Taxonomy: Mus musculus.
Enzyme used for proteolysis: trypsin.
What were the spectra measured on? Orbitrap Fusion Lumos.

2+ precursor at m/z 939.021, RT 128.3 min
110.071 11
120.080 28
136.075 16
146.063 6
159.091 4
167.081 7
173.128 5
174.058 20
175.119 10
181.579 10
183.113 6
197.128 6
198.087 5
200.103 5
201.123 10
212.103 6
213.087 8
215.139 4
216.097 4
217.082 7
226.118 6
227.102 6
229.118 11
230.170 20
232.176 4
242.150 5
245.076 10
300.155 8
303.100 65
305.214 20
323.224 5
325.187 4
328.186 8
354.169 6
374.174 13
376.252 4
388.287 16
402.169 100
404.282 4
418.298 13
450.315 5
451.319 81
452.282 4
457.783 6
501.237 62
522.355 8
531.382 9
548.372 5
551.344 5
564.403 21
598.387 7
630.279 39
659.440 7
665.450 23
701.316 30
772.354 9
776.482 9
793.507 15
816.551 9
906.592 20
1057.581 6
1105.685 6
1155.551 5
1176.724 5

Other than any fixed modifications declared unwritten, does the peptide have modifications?
Yes. Modification list: acetylation on the N-terminus and a TMTpro tag on K14.

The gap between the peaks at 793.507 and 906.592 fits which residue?
The interval measures 113.085 and matches leucine or isoleucine (L/I), residue mass 113.084.

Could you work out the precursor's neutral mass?
1876.027 Da. Working: subtract the proton mass 1.00728 from the m/z, then multiply by 2.

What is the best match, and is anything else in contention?
(ac)-MEVVEAAAQLQTLK(tmtpro)
How sure: firm, 99%

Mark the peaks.
146.063 (a1), 174.058 (b1), 197.128 (internal TL-18), 200.103 (internal AQ), 201.123 (internal EV-28), 215.139 (internal TL), 229.118 (internal EV), 242.150 (internal QL), 300.155 (internal VEA), 303.100 (b2), 305.214 (cleaved tag), 328.186 (internal EVV), 374.174 (a3), 402.169 (b3), 451.319 (y1), 501.237 (b4), 564.403 (y2), 630.279 (b5), 665.450 (y3), 701.316 (b6), 772.354 (b7), 776.482 (y4-17), 793.507 (y4), 906.592 (y5), 1105.685 (y7), 1176.724 (y8)

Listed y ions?
y1, y2, y3, y4, y5, y7 and y8.